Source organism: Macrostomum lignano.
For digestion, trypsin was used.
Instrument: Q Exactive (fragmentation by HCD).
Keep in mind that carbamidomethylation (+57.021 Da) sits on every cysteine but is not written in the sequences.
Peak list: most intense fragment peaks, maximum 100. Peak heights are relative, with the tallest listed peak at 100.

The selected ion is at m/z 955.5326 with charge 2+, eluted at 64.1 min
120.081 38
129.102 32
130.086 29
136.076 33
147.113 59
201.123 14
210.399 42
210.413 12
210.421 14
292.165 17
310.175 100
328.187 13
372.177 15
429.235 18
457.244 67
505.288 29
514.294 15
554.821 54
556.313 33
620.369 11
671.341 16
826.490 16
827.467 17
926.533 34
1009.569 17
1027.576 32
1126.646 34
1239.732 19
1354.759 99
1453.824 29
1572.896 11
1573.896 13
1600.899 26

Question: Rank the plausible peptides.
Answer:
1. (ac)-TDLLRSVVTVIDVFYK: 0.99

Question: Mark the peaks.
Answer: [(120.08, "immonium F"), (129.10, "y1-H2O"), (130.09, "y1-NH3"), (136.08, "immonium Y"), (147.11, "y1"), (201.12, "internal-VT"), (292.17, "y2-H2O"), (310.18, "y2"), (328.19, "internal-VID"), (372.18, "b3"), (429.24, "internal-TVID"), (457.24, "y3"), (505.29, "b9-H2O^2"), (514.29, "b9^2"), (554.82, "b10-H2O^2"), (556.31, "y4"), (620.37, "b11^2"), (671.34, "y5"), (826.49, "y14^2"), (827.47, "b7"), (926.53, "b8"), (1009.57, "b9-H2O"), (1027.58, "b9"), (1126.65, "b10"), (1239.73, "b11"), (1354.76, "b12"), (1453.82, "b13"), (1572.90, "a14"), (1573.90, "a14 isotope"), (1600.90, "b14")]

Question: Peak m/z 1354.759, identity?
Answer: m/z 1354.759 is due to b12, that is, the first 12 residues (TDLLRSVVTVID), charge 1+.